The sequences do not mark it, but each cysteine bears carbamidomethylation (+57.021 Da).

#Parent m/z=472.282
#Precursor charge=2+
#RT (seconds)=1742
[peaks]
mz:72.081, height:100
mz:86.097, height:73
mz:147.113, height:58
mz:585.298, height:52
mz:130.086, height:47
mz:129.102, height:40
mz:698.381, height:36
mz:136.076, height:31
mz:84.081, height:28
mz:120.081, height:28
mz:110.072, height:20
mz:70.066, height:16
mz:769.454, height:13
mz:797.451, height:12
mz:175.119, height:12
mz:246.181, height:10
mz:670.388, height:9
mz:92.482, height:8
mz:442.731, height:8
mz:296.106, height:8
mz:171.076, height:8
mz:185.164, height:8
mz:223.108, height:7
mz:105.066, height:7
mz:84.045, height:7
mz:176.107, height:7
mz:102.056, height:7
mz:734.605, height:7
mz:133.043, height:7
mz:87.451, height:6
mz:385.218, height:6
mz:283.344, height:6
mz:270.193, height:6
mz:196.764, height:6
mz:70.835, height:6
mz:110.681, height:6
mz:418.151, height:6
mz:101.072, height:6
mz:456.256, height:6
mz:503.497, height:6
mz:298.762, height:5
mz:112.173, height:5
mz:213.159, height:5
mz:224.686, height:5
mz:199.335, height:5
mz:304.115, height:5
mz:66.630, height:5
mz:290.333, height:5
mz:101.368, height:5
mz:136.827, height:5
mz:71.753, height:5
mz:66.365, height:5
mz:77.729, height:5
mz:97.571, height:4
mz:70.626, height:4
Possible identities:
1. RLDAELVK (0.99)
Theoretical neutral mass: 942.5498 Da
Backbone bonds with an ion: 6 of 7
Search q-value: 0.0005
Neutral mass: 942.549 Da
Order not fixed by the main ion series: R1-L2
Peak assignments:
* 147.11 = y1
* 246.18 = y2
* 270.19 = b2
* 385.22 = b3
* 456.26 = b4
* 585.30 = b5
* 698.38 = b6
* 797.45 = b7
* 129.10 = y1-H2O
* 130.09 = y1-NH3
* 670.39 = a6
* 769.45 = a7
* 185.16 = internal-LV-CO
* 213.16 = internal-LV
* 72.08 = V immonium
* 84.05 = E-H2O immonium
* 84.08 = K-NH3 immonium
* 86.10 = L/I immonium
* 102.06 = E immonium

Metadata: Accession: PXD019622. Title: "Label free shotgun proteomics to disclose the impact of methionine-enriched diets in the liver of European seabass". Material from Dicentrarchus labrax was analysed. Experimental condition: material: liver; time: 85 days of feeding. Digestion protease: trypsin. Mass spectrometer used: Q Exactive.